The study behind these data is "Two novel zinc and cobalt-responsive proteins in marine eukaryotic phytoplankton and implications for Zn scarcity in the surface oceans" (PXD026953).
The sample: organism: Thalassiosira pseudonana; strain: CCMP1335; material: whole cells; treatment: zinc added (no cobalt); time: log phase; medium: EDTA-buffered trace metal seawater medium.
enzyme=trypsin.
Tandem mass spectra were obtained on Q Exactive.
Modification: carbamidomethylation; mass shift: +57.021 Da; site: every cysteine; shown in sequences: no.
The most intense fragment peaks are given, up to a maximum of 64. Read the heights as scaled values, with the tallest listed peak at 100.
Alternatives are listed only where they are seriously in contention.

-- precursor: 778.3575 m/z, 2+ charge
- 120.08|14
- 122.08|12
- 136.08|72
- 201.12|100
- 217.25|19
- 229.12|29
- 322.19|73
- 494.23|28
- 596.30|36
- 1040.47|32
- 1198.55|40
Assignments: {"imm. F": 120.08, "a2": 201.12, "b2": 229.12, "y2": 322.19, "y4": 494.23, "y9": 1040.47, "y11": 1198.55}
Match: DIEGTGNEFVGDFR - 90%
Mods: none; Mass error: +3.5 ppm; Intensity explained: 69%; Bonds covered: 5 of 13; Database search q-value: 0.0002; Order taken from the database: D1-I2, G4-T5, G6-V10, G11-D12, F13-R14